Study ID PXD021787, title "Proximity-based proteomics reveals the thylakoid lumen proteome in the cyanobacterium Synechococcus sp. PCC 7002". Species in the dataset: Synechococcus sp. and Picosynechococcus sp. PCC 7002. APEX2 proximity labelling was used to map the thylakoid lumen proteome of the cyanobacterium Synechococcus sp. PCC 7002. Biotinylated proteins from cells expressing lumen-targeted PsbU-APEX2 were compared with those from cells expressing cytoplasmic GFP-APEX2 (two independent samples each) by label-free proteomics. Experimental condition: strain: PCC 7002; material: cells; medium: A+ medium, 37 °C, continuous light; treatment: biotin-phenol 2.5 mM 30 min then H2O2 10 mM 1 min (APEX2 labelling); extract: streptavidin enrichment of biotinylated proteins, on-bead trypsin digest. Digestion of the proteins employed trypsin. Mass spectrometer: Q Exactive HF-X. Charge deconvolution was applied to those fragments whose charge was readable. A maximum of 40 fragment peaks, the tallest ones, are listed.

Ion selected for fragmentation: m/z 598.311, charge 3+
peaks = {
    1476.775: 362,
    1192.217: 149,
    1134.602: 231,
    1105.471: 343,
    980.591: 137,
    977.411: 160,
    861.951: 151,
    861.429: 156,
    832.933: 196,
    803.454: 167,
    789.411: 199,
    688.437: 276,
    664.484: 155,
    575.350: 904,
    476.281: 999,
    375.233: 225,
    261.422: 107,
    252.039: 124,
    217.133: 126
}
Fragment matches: 375.233 -> y3 +SIR, 476.281 -> y4 +T, 575.350 -> y5 +V, 688.437 -> y6 +I, 803.454 -> y7 +D, 1134.602 -> y10 +PFS, 1476.775 -> y13 +GER, 789.411 -> y14^2 +T, 832.933 -> y15^2 +S, 861.429 -> y16^2 +G, 1105.471 -> b11
Suggested sequence: AGSTGERPFSDIVTSIR [very strong, 99%]
Mods: none | Chemical formula: C76H125N23O27 | Calculated mass: 1791.9115 Da | Explained intensity: 79% | Backbone bonds with an ion: 10 of 16 | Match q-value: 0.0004 | Order taken from the database: G5-R7, P8-S10, S15-R17